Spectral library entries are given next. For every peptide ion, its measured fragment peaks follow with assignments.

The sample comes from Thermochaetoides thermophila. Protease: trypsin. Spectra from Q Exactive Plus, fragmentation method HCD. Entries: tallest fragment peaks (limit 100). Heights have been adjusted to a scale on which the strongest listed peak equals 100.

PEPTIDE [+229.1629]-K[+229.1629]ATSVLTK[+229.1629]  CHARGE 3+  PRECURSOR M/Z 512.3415
```
m/z=110.071 i=26
m/z=120.081 i=5
m/z=136.076 i=4
m/z=143.118 i=9
m/z=158.092 i=4
m/z=167.093 i=4
m/z=173.128 i=4
m/z=173.471 i=9
m/z=175.119 i=10
m/z=200.641 i=9
m/z=201.123 i=4
m/z=212.628 i=4
m/z=214.155 i=5
m/z=230.170 i=36 ann=tag ion
m/z=248.180 i=48
m/z=280.220 i=5
m/z=288.203 i=10
m/z=294.217 i=6 ann=b1++
m/z=315.738 i=5
m/z=329.735 i=6 ann=b2++
m/z=331.217 i=16
m/z=366.262 i=6
m/z=367.729 i=4
m/z=376.275 i=27 ann=y1
m/z=380.259 i=13 ann=b3++
m/z=393.723 i=6
m/z=409.779 i=6
m/z=423.775 i=22 ann=b4++
m/z=429.242 i=14
m/z=447.313 i=4
m/z=458.794 i=4
m/z=459.313 i=19 ann=y2-H2O
m/z=463.308 i=4
m/z=472.324 i=4
m/z=473.313 i=19 ann=b5++
m/z=473.326 i=18
m/z=477.323 i=27 ann=y2
m/z=478.777 i=8
m/z=487.960 i=54
m/z=491.960 i=15
m/z=497.667 i=10
m/z=498.972 i=6
m/z=499.308 i=7
m/z=502.790 i=4
m/z=506.339 i=10 ann=p-H2O+++
m/z=506.674 i=11 ann=p-H2O+++ 13C
m/z=507.631 i=4
m/z=523.317 i=14
m/z=529.301 i=13
m/z=529.852 i=20 ann=b6++
m/z=556.329 i=8
m/z=562.340 i=3
m/z=571.366 i=5 ann=b7-H2O++
m/z=579.859 i=9
m/z=580.370 i=9 ann=b7++
m/z=585.844 i=6
m/z=586.338 i=3
m/z=589.385 i=3
m/z=590.407 i=24 ann=y3
m/z=604.315 i=3
m/z=618.399 i=3
m/z=627.374 i=3
m/z=630.390 i=4
m/z=644.380 i=10
m/z=652.413 i=4
m/z=652.874 i=8
m/z=653.428 i=13
m/z=658.873 i=3
m/z=670.371 i=8
m/z=680.448 i=4
m/z=681.946 i=6
m/z=685.369 i=5
m/z=686.715 i=4
m/z=688.948 i=33
m/z=689.384 i=3
m/z=689.446 i=78
m/z=689.884 i=3
m/z=690.951 i=100
m/z=693.885 i=15
m/z=735.351 i=11
m/z=750.427 i=3
m/z=750.933 i=4
m/z=774.456 i=5
m/z=776.508 i=12 ann=y5
m/z=780.445 i=3
m/z=781.450 i=9
m/z=801.419 i=4
m/z=810.426 i=3
m/z=846.544 i=6 ann=b4
m/z=852.485 i=6
m/z=868.428 i=3
m/z=877.555 i=6 ann=y6
m/z=885.528 i=3
m/z=911.505 i=3
m/z=945.611 i=5 ann=b5
m/z=948.590 i=7 ann=y7
m/z=1058.698 i=5 ann=b6
m/z=1220.755 i=6
m/z=1224.775 i=5
m/z=1226.778 i=6
```
Certainty: 99%

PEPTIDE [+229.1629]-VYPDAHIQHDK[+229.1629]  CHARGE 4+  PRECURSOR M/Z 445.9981
```
m/z=102.055 i=3
m/z=110.071 i=58 ann=immonium H
m/z=120.080 i=15
m/z=136.075 i=21 ann=immonium Y
m/z=167.055 i=4
m/z=173.469 i=5
m/z=175.118 i=7
m/z=181.108 i=3 ann=internal-AH-CO
m/z=187.071 i=3 ann=internal-DA
m/z=192.076 i=3
m/z=209.103 i=12 ann=internal-AH
m/z=213.087 i=3 ann=internal-PD
m/z=223.155 i=7 ann=internal-HI-CO
m/z=230.170 i=48 ann=tag ion
m/z=248.180 i=15
m/z=251.151 i=10 ann=internal-HI
m/z=255.144 i=4
m/z=272.171 i=6
m/z=272.191 i=6
m/z=280.157 i=3
m/z=301.243 i=14 ann=a1
m/z=314.683 i=15 ann=y3++
m/z=322.186 i=4 ann=internal-AHI
m/z=324.129 i=7 ann=internal-DAH
m/z=329.237 i=41 ann=b1
m/z=336.191 i=13 ann=y6+++
m/z=342.016 i=3
m/z=346.185 i=3
m/z=359.027 i=14
m/z=359.870 i=8 ann=y7+++
m/z=360.028 i=33
m/z=361.024 i=3
m/z=361.197 i=5
m/z=369.708 i=5 ann=y4-H2O++
m/z=370.199 i=8 ann=y4-NH3++
m/z=372.220 i=3
m/z=375.271 i=4
m/z=376.274 i=100 ann=y1
m/z=378.232 i=3
m/z=379.209 i=3 ann=internal-HIQ
m/z=379.767 i=6
m/z=380.257 i=5
m/z=391.192 i=4
m/z=403.210 i=9
m/z=404.280 i=8
m/z=410.603 i=8
m/z=418.231 i=12
m/z=419.262 i=11
m/z=421.181 i=4 ann=internal-PDAH
m/z=426.760 i=6
m/z=428.266 i=4
m/z=428.767 i=20
m/z=432.294 i=3
m/z=433.739 i=4
m/z=435.254 i=6 ann=y5++
m/z=439.927 i=3
m/z=442.745 i=4
m/z=456.741 i=12 ann=b6++
m/z=464.307 i=5 ann=a2
m/z=470.286 i=5
m/z=475.343 i=32
m/z=479.291 i=13
m/z=487.305 i=6
m/z=489.765 i=4
m/z=491.301 i=41 ann=y2
m/z=492.301 i=59 ann=b2
m/z=503.783 i=10 ann=y6++
m/z=507.314 i=8
m/z=513.283 i=4 ann=b7++
m/z=518.237 i=3
m/z=531.316 i=10
m/z=533.323 i=7
m/z=539.302 i=7 ann=y7++
m/z=544.328 i=43
m/z=575.259 i=15
m/z=577.314 i=5 ann=b8++
m/z=588.337 i=17
m/z=589.830 i=7
m/z=590.332 i=8
m/z=591.334 i=11
m/z=596.816 i=7 ann=y8++
m/z=599.372 i=4
m/z=620.355 i=9
m/z=627.365 i=6
m/z=628.360 i=24 ann=y3
m/z=629.417 i=10
m/z=644.392 i=7
m/z=645.341 i=6 ann=y9++
m/z=689.383 i=3
m/z=691.363 i=17
m/z=704.380 i=47 ann=b4
m/z=708.388 i=10
m/z=717.379 i=10
m/z=722.328 i=4
m/z=738.409 i=4 ann=y4-H2O
m/z=739.394 i=7 ann=y4-NH3
m/z=756.419 i=14 ann=y4
m/z=775.418 i=22 ann=b5
m/z=845.439 i=7
m/z=869.504 i=6 ann=y5
```
Certainty: 99%

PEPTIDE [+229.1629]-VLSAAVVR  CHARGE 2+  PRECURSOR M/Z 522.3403
```
m/z=110.071 i=13
m/z=112.087 i=4 ann=immonium R-NH3
m/z=115.086 i=2
m/z=116.070 i=3
m/z=120.080 i=5
m/z=136.076 i=3
m/z=141.102 i=2
m/z=142.097 i=6
m/z=157.108 i=2 ann=y1-H2O
m/z=158.092 i=10 ann=y1-NH3
m/z=159.091 i=2
m/z=169.097 i=2
m/z=173.128 i=4 ann=internal-LS-CO
m/z=173.149 i=2
m/z=173.467 i=7
m/z=175.119 i=74 ann=y1
m/z=176.159 i=2
m/z=186.152 i=3
m/z=188.159 i=2
m/z=199.144 i=2 ann=internal-VV
m/z=201.123 i=2 ann=internal-LS
m/z=204.134 i=2
m/z=214.154 i=2
m/z=230.170 i=50 ann=tag ion
m/z=248.180 i=16
m/z=257.160 i=20 ann=y2-NH3
m/z=274.186 i=4 ann=y2
m/z=287.171 i=2
m/z=291.693 i=2
m/z=300.700 i=2
m/z=301.243 i=22 ann=a1
m/z=329.181 i=3 ann=internal-SAAV
m/z=329.238 i=34 ann=b1
m/z=336.217 i=5
m/z=343.197 i=2 ann=internal-LSAA
m/z=343.254 i=2
m/z=356.228 i=4 ann=y3-NH3
m/z=365.238 i=2
m/z=376.275 i=17
m/z=414.325 i=2 ann=a2
m/z=432.229 i=2
m/z=442.268 i=3
m/z=442.321 i=15 ann=b2
m/z=443.279 i=2
m/z=444.292 i=3 ann=y4
m/z=447.311 i=5
m/z=473.327 i=6
m/z=475.344 i=5
m/z=485.815 i=2
m/z=499.343 i=2
m/z=500.322 i=9
m/z=507.337 i=2
m/z=511.343 i=2 ann=b3-H2O
m/z=513.335 i=7 ann=p-H2O++
m/z=515.331 i=7 ann=y5
m/z=517.319 i=3
m/z=519.313 i=3
m/z=529.353 i=11 ann=b3
m/z=539.276 i=2
m/z=541.333 i=2
m/z=572.397 i=2 ann=a4
m/z=578.351 i=2
m/z=582.380 i=2 ann=b4-H2O
m/z=590.371 i=6
m/z=600.391 i=29 ann=b4
m/z=602.360 i=23 ann=y6
m/z=614.410 i=5
m/z=615.325 i=3
m/z=616.329 i=3
m/z=618.383 i=3
m/z=643.436 i=5 ann=a5
m/z=658.362 i=3
m/z=665.356 i=2
m/z=670.424 i=5
m/z=671.428 i=100 ann=b5
m/z=672.351 i=7
m/z=673.354 i=7
m/z=690.440 i=2
m/z=705.891 i=2
m/z=713.475 i=4
m/z=715.445 i=63 ann=y7
m/z=727.456 i=3
m/z=742.500 i=6 ann=a6
m/z=743.428 i=2
m/z=769.494 i=3
m/z=770.496 i=83 ann=b6
m/z=772.422 i=3
m/z=784.512 i=3
m/z=800.453 i=2
m/z=814.513 i=23
m/z=841.564 i=2 ann=a7
m/z=855.457 i=3
m/z=868.525 i=3
m/z=869.567 i=22 ann=b7
m/z=871.535 i=4
m/z=885.550 i=28
m/z=886.550 i=83
m/z=888.559 i=70
m/z=889.559 i=77
m/z=916.555 i=2
```
Certainty: 99%

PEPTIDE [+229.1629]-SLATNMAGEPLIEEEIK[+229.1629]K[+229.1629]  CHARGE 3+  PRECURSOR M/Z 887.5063
```
m/z=104.052 i=6 ann=immonium M
m/z=110.071 i=9
m/z=120.080 i=4
m/z=156.122 i=5
m/z=159.091 i=4
m/z=173.149 i=6
m/z=173.464 i=16
m/z=173.473 i=6
m/z=175.118 i=8
m/z=183.149 i=11 ann=internal-PL-CO
m/z=211.143 i=12 ann=internal-PL
m/z=230.170 i=59 ann=tag ion
m/z=248.180 i=48
m/z=317.201 i=22 ann=b1
m/z=324.227 i=4 ann=internal-PLI
m/z=367.270 i=4 ann=y2++
m/z=376.274 i=34 ann=y1
m/z=402.291 i=8 ann=a2
m/z=423.811 i=14 ann=y3++
m/z=424.229 i=15
m/z=430.285 i=23 ann=b2
m/z=447.310 i=5
m/z=453.269 i=7 ann=internal-EPLI
m/z=459.749 i=18
m/z=473.326 i=5 ann=a3
m/z=482.217 i=13
m/z=488.260 i=11
m/z=488.333 i=15 ann=y4++
m/z=501.322 i=32 ann=b3
m/z=547.842 i=26
m/z=552.854 i=22 ann=y5++
m/z=584.358 i=4 ann=b4-H2O
m/z=602.371 i=16 ann=b4
m/z=617.375 i=17 ann=y6++
m/z=625.342 i=4
m/z=640.883 i=4
m/z=657.448 i=7
m/z=673.916 i=18 ann=y7++
m/z=711.354 i=4 ann=internal-PLIEEE
m/z=715.413 i=4
m/z=716.413 i=50 ann=b5
m/z=733.533 i=24 ann=y2
m/z=769.980 i=4 ann=y9-H2O++
m/z=778.488 i=8
m/z=778.985 i=92 ann=y9++
m/z=799.448 i=4
m/z=819.456 i=7 ann=a6
m/z=843.505 i=11 ann=y10++
m/z=846.617 i=20 ann=y3
m/z=847.452 i=38 ann=b6
m/z=850.446 i=5
m/z=871.507 i=4
m/z=872.020 i=21 ann=y11++
m/z=873.164 i=8
m/z=880.492 i=8
m/z=881.171 i=6
m/z=881.504 i=42 ann=p-H2O+++
m/z=883.201 i=7
m/z=883.450 i=7
m/z=894.420 i=4
m/z=907.539 i=26 ann=y12++
m/z=918.490 i=37 ann=b7
m/z=973.054 i=11 ann=y13++
m/z=975.512 i=32 ann=b8
m/z=975.653 i=17 ann=y4
m/z=1022.197 i=6
m/z=1030.076 i=9 ann=y14++
m/z=1076.555 i=20 ann=a9
m/z=1080.605 i=11 ann=y15++
m/z=1087.536 i=5 ann=b9-NH3
m/z=1094.677 i=5
m/z=1100.550 i=7
m/z=1104.552 i=100 ann=b9
m/z=1104.696 i=20 ann=y5
m/z=1116.113 i=9 ann=y16++
m/z=1124.890 i=4
m/z=1130.560 i=9
m/z=1143.123 i=13 ann=b17++
m/z=1152.125 i=5
m/z=1172.657 i=6 ann=y17++
m/z=1174.616 i=4
m/z=1181.695 i=4
m/z=1215.721 i=5 ann=y6-H2O
m/z=1216.173 i=10
m/z=1227.557 i=4
m/z=1232.743 i=5
m/z=1233.744 i=42 ann=y6
m/z=1243.183 i=6
m/z=1243.692 i=10
m/z=1251.691 i=9
m/z=1252.195 i=41
m/z=1252.697 i=69
m/z=1314.697 i=11 ann=b11
m/z=1327.795 i=5
m/z=1346.829 i=17 ann=y7
m/z=1400.833 i=7
m/z=1401.854 i=10
m/z=1427.781 i=6 ann=b12
m/z=1459.902 i=6 ann=y8
m/z=1556.969 i=28 ann=y9
```
Certainty: 99%